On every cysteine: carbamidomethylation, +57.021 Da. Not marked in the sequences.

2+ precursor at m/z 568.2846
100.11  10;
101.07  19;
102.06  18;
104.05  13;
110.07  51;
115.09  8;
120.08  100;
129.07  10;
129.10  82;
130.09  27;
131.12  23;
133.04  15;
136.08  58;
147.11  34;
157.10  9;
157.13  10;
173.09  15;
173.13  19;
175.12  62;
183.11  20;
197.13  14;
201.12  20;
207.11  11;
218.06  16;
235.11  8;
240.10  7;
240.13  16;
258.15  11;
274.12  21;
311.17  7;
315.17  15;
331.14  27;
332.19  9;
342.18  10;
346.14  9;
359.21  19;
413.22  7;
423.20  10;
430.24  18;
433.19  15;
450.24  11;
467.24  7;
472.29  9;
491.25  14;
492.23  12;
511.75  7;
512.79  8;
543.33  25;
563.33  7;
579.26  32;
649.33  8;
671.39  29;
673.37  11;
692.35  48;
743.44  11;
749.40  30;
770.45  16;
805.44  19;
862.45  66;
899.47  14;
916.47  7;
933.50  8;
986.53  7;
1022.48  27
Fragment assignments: 147.11 y1 +K, 332.19 y3 +GQ, 492.23 y4 +C, 579.26 y5 +S, 862.45 y8 +GLL, 1022.48 y9 +C, 274.12 b2 +IC, 331.14 b3 +G, 129.10 y1-18, 130.09 y1-17, 258.15 y2-17, 315.17 y3-17, 101.07 Imm-Q, 133.04 Imm-C(cam)
Interpretation: ICGLLSCGQK (0.99)
Molecular formula: C46H82N14O15S2; Theoretical neutral mass: 1134.5526 Da; Mass error: +1.8 ppm; Share of listed intensity explained: 30%; Backbone bonds with an ion: 7 of 9; Taxon: Mus musculus; Measured neutral mass: 1134.555 Da; Order not shown by the fragments: G8-Q9
Likely co-fragmented peptide: FSEVQALPSR, charge 2, m/z 567.30; its peaks: 175.12 y1, 235.11 b2, 359.21 y3, 472.29 y4, 543.33 y5, 986.53 y9

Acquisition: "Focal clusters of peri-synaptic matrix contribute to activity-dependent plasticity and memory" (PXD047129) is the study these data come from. The sample originates from Mus musculus. Digestion protease: trypsin. Note that the instrument was Q Exactive HF.